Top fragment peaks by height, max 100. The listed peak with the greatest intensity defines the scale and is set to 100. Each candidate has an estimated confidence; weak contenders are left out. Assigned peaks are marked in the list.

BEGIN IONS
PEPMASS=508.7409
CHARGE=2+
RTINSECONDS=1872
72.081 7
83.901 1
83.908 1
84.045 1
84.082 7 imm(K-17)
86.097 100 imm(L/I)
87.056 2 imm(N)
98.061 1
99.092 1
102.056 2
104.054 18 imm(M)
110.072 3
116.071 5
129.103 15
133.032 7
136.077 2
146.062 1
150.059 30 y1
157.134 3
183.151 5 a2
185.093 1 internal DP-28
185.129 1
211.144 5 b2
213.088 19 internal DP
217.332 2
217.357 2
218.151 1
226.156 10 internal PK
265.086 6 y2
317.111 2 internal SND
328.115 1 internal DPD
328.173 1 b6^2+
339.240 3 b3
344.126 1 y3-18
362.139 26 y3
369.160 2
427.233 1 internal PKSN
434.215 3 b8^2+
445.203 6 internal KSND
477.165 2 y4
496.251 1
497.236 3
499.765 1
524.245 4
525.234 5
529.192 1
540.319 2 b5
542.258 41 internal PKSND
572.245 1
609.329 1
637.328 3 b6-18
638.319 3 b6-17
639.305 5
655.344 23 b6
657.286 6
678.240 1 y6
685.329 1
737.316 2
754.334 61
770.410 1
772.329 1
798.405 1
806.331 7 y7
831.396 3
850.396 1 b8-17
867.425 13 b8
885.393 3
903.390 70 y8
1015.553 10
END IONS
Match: IPKSNDPDM
Confidence: confident, 99%
Theoretical neutral mass: 1015.4644 Da
Intensity explained: 71%
Bond coverage: 7 of 8
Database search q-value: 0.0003

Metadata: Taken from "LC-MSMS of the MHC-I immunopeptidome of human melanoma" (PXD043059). Sampled organism(s): Homo sapiens. Experimental condition: extract: MHC class I immunoprecipitated peptides. Data were acquired on peptides that had not been treated with a protease. Measurements were performed with orbitrap as the instrument.